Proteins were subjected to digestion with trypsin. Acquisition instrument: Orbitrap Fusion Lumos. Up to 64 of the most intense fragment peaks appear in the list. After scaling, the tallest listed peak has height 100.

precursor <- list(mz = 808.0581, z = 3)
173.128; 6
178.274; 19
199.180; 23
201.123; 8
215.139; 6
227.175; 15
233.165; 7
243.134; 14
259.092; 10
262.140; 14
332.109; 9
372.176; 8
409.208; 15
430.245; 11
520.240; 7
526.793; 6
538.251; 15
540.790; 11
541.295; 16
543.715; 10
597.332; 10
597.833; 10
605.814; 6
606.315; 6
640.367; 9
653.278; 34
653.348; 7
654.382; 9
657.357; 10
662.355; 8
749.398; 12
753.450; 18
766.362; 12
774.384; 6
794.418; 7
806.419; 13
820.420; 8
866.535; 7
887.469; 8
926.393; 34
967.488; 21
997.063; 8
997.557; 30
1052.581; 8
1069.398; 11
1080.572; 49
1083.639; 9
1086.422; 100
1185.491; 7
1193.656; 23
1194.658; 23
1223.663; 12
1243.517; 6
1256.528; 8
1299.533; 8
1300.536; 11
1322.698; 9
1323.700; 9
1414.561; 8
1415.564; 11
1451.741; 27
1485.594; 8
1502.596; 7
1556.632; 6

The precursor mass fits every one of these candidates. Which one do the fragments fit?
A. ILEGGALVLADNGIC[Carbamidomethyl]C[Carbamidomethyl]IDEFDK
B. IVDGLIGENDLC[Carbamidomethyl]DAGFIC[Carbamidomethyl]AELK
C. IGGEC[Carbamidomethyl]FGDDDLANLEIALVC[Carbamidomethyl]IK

A fits best.

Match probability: 0.99
Ion assignments: a2 (199.180), int LE-CO (215.139), b2 (227.175), int LE (243.134), y2 (262.140), y3 (409.208), y4-H2O (520.240), y4 (538.251), b6 (541.295), y8++ (543.715), y5 (653.278), b7 (654.382), b8 (753.450), y6 (766.362), b9 (866.535), y7 (926.393), y8-NH3 (1069.398), y8 (1086.422), b13 (1223.663), y10 (1256.528), y12 (1485.594), y13 (1556.632)